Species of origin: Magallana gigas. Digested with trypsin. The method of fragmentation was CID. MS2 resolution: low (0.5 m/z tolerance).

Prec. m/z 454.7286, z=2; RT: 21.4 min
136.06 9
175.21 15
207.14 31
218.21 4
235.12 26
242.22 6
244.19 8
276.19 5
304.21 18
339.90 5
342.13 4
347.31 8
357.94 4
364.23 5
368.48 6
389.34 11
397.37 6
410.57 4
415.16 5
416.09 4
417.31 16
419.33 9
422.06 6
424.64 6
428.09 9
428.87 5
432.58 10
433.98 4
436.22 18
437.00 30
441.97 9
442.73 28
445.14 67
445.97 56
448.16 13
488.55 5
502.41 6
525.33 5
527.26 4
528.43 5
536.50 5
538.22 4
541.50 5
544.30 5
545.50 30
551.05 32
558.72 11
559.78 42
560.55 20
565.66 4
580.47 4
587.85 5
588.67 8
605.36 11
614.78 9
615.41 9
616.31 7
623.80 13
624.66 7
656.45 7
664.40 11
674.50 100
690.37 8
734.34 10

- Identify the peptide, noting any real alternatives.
  AYEQLER
Match confidence: 99%

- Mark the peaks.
  Y immonium (136.06) | y1+ (175.21) | a2+ (207.14) | b2+ (235.12) | y2+ (304.21) | b3+ (364.23) | y3+ (417.31) | y6++ (419.33) | y4-H2O+ (527.26) | y4-NH3+ (528.43) | y4+ (545.50) | b5+ (605.36) | y5-H2O+ (656.45) | y5+ (674.50) | b6+ (734.34)

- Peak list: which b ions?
  b2, b3, b5 and b6.

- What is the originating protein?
  Spectrin beta chain (CGI_10013845, K1QFR9), residues 1259 to 1265 (not unique: other genes encoding it, 1).

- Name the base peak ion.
  m/z 674.50 is due to y5+, that is, the last 5 residues (EQLER), charge 1+.

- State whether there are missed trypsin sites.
  There are none.